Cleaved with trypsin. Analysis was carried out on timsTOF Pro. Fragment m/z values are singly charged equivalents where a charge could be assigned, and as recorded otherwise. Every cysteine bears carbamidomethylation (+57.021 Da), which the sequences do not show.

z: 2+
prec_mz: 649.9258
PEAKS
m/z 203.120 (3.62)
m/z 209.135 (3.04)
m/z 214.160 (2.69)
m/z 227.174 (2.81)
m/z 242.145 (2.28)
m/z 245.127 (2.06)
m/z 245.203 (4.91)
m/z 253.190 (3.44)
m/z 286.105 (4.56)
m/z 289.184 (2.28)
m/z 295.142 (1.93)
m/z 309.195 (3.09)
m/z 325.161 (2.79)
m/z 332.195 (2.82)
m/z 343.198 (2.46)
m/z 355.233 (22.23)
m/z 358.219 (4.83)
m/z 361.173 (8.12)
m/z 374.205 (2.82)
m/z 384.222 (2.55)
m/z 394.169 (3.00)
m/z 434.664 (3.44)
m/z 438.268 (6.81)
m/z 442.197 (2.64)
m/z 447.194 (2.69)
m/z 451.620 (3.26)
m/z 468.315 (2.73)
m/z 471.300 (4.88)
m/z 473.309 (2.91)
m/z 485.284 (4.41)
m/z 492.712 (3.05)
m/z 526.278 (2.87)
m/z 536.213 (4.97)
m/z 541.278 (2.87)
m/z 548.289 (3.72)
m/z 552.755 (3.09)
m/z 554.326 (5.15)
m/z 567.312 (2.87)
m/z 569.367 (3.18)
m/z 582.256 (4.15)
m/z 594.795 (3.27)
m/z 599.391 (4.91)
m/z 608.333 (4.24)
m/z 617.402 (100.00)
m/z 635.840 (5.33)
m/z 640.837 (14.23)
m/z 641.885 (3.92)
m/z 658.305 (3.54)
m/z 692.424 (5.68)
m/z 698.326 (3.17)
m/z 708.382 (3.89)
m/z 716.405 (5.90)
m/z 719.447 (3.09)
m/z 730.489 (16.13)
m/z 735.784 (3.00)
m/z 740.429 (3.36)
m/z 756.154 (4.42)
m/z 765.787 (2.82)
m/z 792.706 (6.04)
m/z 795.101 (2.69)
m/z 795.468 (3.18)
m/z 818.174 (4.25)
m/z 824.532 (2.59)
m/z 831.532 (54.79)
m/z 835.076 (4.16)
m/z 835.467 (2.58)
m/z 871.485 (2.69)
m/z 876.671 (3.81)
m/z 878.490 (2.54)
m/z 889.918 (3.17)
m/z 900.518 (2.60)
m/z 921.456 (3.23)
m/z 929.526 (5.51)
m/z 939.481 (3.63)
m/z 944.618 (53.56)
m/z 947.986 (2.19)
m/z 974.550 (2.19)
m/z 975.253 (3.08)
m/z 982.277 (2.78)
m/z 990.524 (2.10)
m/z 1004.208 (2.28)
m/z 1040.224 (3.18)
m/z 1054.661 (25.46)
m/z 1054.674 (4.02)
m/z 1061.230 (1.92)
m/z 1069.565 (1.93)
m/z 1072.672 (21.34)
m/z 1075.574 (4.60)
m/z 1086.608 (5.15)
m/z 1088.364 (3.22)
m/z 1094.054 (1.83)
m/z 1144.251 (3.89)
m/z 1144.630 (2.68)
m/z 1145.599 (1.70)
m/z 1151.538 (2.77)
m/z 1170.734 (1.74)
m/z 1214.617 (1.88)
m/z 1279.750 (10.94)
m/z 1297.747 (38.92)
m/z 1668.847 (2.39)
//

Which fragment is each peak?
617.40 y5 | 730.49 y6 +I | 831.53 y7 +T | 944.62 y8 +I | 1072.67 y9 +Q | 227.17 b2 +LL | 355.23 b3 +Q | 468.32 b4 +I | 569.37 b5 +T | 1054.66 y9-18 | 245.13 int PF | 343.20 int QIT

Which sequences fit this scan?
LLQITIPFLLK [99%]

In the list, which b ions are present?
b2, b3, b4 and b5.

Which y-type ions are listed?
y5, y6, y7, y8 and y9.

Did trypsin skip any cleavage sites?
No missed cleavages.

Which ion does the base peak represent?
At m/z 617.402 the ion is y5, which denotes the last 5 residues (PFLLK), charge 1+.